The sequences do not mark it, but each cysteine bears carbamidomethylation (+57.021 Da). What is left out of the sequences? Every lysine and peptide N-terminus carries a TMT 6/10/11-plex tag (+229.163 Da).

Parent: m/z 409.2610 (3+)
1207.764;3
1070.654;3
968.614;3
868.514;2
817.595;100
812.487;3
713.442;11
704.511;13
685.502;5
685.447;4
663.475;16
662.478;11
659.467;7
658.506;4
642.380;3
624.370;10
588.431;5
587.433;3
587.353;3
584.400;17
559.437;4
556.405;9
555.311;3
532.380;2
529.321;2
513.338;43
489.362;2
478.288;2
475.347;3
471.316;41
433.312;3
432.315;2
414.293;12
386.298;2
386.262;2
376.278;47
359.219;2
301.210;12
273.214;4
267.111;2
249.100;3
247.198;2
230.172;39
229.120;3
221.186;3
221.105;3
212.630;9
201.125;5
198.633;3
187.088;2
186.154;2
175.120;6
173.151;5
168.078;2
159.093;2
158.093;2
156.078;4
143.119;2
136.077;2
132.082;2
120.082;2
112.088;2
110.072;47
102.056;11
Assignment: ALGLEHK
Posterior probability: 99%
Explained intensity: 54%
Bonds covered: 6 of 6
Neutral mass: 1224.761 Da
Peak annotations: y1 at 376.278; y2 at 513.338; y3 at 642.380; y5 at 812.487; b1 at 301.210; b2 at 414.293; b3 at 471.316; b4 at 584.400; b5 at 713.442; y3-H2O at 624.370; a1 at 273.214; a2 at 386.298; a4 at 556.405; a5 at 685.447; internal-EH-H2O at 249.100; internal-EH at 267.111; Imm-E at 102.056; Imm-H at 110.072; cleaved tag at 230.172

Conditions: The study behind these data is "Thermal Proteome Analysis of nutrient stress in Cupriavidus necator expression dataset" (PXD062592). Sample source (organism): Cupriavidus necator H16. The sample: strain: H16; material: cells. enzyme=trypsin. The mass spectrometer was Q Exactive. Multiply charged fragments may be listed at their singly charged m/z, since the data were charge-deconvoluted.